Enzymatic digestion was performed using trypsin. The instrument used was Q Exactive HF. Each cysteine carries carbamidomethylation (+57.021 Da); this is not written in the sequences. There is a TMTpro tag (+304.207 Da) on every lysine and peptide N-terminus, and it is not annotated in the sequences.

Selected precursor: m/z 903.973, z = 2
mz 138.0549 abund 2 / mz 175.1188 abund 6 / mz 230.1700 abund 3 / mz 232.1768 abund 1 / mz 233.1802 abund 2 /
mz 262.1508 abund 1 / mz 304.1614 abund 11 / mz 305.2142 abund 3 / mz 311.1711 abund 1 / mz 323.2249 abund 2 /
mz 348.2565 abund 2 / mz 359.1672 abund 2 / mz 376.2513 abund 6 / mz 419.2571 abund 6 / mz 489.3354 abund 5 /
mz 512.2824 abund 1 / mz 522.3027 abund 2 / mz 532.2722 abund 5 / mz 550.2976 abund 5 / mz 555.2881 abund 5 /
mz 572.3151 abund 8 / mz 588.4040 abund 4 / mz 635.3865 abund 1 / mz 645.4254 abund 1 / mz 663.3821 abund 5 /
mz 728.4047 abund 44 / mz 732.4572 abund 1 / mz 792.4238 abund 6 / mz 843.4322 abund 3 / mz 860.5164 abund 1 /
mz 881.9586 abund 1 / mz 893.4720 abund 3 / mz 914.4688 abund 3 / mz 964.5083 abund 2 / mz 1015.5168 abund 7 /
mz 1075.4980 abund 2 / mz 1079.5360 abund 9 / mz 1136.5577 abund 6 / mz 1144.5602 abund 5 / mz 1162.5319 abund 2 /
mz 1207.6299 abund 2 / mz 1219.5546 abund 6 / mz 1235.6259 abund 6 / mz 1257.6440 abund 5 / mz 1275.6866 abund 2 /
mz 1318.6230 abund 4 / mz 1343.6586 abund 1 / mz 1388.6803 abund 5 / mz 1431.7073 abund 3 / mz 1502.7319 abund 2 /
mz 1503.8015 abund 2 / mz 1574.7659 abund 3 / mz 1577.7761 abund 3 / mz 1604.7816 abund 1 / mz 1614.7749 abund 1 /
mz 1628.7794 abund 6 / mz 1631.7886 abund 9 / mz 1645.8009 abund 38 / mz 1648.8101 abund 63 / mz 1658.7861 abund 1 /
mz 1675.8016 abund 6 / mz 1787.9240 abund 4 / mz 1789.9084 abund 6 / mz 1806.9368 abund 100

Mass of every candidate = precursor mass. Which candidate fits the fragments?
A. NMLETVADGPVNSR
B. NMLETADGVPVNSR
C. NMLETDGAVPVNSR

Best fit: B
Matches among the b and y ions: 14 for A, 19 for B and 15 for C.

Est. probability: 99%
Peak identities: 175.12 [y1], 262.15 [y2], 305.21 [intact tag], 311.17 [internal-PVN], 359.17 [y3-17], 419.26 [b1], 522.30 [a2], 550.30 [b2], 555.29 [y5-17], 572.32 [y5], 635.39 [a3], 663.38 [b3], 728.40 [y7], 792.42 [b4], 843.43 [y8], 893.47 [b5], 914.47 [y9], 964.51 [b6], 1015.52 [y10], 1079.54 [b7], 1136.56 [b8], 1144.56 [y11], 1207.63 [a9], 1235.63 [b9], 1257.64 [y12], 1388.68 [y13], 1806.94 [precursor]